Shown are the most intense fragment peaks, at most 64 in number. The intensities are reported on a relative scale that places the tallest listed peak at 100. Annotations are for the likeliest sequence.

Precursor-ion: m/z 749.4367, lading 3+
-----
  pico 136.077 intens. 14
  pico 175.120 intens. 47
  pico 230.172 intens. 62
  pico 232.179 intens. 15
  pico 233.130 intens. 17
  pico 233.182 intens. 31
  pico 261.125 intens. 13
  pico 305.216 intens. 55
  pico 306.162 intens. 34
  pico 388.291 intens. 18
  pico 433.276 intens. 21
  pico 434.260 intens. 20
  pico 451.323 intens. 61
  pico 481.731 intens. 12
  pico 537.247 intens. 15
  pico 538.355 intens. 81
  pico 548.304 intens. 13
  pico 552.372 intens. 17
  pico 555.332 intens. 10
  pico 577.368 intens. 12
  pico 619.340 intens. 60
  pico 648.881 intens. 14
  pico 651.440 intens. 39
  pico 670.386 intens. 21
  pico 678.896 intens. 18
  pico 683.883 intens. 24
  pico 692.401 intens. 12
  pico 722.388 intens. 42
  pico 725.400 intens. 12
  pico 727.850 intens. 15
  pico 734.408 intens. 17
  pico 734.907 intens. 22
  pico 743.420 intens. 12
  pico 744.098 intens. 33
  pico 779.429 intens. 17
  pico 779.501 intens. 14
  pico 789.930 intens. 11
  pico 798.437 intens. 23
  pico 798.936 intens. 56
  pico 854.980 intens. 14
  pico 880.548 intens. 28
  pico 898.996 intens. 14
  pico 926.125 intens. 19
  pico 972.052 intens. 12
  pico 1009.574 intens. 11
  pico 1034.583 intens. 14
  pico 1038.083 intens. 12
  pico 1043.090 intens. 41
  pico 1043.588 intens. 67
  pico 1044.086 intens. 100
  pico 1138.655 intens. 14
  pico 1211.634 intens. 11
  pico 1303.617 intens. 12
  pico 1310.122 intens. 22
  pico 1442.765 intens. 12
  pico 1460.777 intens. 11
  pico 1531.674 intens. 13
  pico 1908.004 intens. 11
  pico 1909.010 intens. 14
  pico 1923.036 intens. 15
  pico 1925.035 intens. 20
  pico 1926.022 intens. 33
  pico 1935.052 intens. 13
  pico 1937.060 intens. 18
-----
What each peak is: 451.323 -> y1 +K[+304.2071] | 538.355 -> y2 +S | 651.440 -> y3 +I | 779.501 -> y4 +Q | 880.548 -> y5 +T | 434.260 -> b1 +[+304.2071]-E | 548.304 -> b2 +N | 555.332 -> b4++ +K[+304.2071]E | 683.883 -> b6++ +QE | 734.408 -> b7++ +T | 798.437 -> b8++ +Q | 854.980 -> b9++ +I | 725.400 -> b7-H2O++ | 789.930 -> b8-NH3++ | 305.216 -> intact tag | 734.907 -> b7++ isotope
Potential peptides:
- [+304.2071]-ENK[+304.2071]EQETQISK[+304.2071] [99%]
PTMs: a TMTpro tag on the N-terminus, a TMTpro tag on K3 and a TMTpro tag on K11
Monoisotopic mass: 2245.2736 Da
Share of listed intensity explained: 28%
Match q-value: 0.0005
Residues the ladder does not order: K3-E4, Q5-E6

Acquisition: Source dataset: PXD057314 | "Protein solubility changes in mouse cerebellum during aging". The origin of the sample is Mus musculus. Conditions of this sample: run type: fraction series; material: cerebellum; fraction: 64. The proteins had been digested by trypsin. Note that the data were acquired on Orbitrap Exploris 480 with HCD fragmentation.